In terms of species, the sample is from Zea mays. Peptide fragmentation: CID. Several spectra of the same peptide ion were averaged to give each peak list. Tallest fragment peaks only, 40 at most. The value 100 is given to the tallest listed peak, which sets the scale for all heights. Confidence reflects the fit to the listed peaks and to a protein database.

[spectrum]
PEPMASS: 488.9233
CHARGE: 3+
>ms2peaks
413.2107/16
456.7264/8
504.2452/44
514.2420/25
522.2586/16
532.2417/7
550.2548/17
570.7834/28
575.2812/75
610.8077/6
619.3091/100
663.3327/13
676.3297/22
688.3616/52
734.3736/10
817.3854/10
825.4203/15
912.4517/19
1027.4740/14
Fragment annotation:
- y12++, 619.3091
- y6+, 575.2812
- y7+, 688.3616
- y5+, 504.2452
- y11++, 570.7834
- y10++, 514.2420
- y13++, 676.3297
- y9+, 912.4517
- PLDSH internal, 550.2548
- y8++, 413.2107
- y8+, 825.4203
- y10+, 1027.4740
- PLDSHL internal, 663.3327
- y9++, 456.7264
Top hit: LNPLDSHLAGANSR [0.99]
Mods: none
Matched intensity: 90%
Bonds covered: 9 of 13
Order not fixed by the main ion series: G10-R14